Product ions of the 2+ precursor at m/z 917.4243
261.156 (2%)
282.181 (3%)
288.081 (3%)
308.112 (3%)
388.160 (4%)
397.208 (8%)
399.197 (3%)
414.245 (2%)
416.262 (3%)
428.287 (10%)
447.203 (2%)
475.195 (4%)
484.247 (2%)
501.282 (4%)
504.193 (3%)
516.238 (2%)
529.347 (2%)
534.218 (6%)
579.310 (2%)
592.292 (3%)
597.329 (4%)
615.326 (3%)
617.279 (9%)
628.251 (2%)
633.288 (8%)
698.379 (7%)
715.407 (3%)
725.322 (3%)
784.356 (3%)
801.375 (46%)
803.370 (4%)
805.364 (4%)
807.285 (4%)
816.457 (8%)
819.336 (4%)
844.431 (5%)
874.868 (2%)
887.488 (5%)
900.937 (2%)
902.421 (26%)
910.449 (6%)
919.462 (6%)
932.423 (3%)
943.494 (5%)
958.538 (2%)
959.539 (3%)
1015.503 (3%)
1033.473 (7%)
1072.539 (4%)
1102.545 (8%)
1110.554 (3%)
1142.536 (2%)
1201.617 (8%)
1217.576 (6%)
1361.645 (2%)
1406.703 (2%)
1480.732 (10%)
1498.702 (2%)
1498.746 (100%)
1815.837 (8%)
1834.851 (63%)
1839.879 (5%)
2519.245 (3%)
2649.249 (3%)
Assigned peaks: 633.288 y5, 801.375 y7 +PA, 902.421 y8 +T, 1015.503 y9 +L, 1102.545 y10 +S, 1217.576 y11 +D, 1498.746 y14 +PAL, 504.193 b4, 617.279 b5 +L, 819.336 b7 +DS, 932.423 b8 +L, 1033.473 b9 +T, 784.356 y7-NH3, 1480.732 y14-H2O, 308.112 a2, 282.181 int(IPA), 397.208 int(PALD), 597.329 int(PALDSL)
Peptide: C(cys)IPALDSLTPANEDQK (prob. 85%)
Elemental formula: C75H124N20O29S2
Theoretical neutral mass: 1832.8284 Da
Bond coverage: 8 of 15
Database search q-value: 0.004
Order not shown by the fragments: C1-I2, P3-A4, P10-A11, N12-K16

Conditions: The specimen is from Homo sapiens. Protease used: trypsin. Acquired on timsTOF Pro. Where isotope peaks gave a fragment's charge, it was converted to its singly charged m/z.